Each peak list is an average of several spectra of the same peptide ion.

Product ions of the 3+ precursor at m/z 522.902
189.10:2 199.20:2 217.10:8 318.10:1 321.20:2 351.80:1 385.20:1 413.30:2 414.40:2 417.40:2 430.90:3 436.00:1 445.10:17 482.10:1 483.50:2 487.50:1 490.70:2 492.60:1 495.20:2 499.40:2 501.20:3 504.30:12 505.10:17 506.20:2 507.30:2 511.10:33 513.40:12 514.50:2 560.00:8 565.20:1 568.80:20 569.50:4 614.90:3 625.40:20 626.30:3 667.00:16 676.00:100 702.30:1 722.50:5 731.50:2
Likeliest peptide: SETIEFSAHEDSSK (confidence 99%)
Mods: none | Calculated mass: 1565.6845 Da | Intensity explained: 58% | Bond coverage: 4 of 13 | From protein: Eukaryotic translation initiation factor 4E-1 (tif451, P78954) | Residues whose order the peaks leave open: S1-E2, F6-K14
Ions assigned: y9++ = 504.30, y10++ = 568.80, y11++ = 625.40, y11+++ = 417.40, y12++ = 676.00, y9-H2O++ = 495.20, b11-H2O++ = 614.90, a2+ = 189.10, b5+ or y10-H2O++ = 560.00, b12++ or y12-H2O++ = 667.00

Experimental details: The specimen is from Schizosaccharomyces pombe. The data were collected using CID fragmentation. Fragment masses are of low resolution, good to about 0.5 m/z.